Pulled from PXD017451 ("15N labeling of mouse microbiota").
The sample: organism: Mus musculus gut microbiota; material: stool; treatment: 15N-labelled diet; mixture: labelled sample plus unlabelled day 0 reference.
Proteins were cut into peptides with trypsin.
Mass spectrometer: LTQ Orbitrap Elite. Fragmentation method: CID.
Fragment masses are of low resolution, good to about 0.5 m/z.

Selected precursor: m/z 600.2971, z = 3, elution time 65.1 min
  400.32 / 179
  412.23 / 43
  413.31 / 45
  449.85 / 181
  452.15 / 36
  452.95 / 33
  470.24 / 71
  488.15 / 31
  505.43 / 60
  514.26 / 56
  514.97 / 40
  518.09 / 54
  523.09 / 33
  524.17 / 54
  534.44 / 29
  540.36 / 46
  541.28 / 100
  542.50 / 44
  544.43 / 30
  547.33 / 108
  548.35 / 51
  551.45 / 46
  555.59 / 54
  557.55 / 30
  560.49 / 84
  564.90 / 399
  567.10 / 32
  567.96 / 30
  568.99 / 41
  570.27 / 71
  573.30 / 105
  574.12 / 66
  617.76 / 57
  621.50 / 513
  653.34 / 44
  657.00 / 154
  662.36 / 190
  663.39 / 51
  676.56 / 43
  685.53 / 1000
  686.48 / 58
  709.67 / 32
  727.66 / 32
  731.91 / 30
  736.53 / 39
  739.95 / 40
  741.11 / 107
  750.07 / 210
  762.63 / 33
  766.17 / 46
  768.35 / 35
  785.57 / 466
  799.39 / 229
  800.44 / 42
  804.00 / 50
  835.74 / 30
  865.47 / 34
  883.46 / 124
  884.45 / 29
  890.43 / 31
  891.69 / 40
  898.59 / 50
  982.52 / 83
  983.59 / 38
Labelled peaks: y4 = 547.33, y5 = 662.36, y6 = 799.39, y6^2+ = 400.32, y7 = 898.59, y7^2+ = 449.85, y9^2+ = 564.90, y10^2+ = 621.50, y11^2+ = 657.00, y12^2+ = 685.53, y13^2+ = 750.07, y14^2+ = 785.57, y13-H2O^2+ = 741.11, b6-NH3 = 541.28, b9-H2O = 883.46, b10-H2O = 982.52, b11-H2O^2+ = 560.49, y4 iso1 = 548.35, y5 iso1 = 663.39, y6 iso1 = 800.44, b9-H2O iso1 = 884.45, b10-H2O iso1 = 983.59
Sequence: QTAEGALTEVHDMLQR
Confidence: 0.99
Chemical formula: C74H123N23O27S
Monoisotopic mass: 1797.8679 Da
Explained intensity: 70%
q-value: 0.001
Precursor neutral mass: 1797.869 Da
Residues the ladder does not order: Q1-T2, T8-E9, M13-R16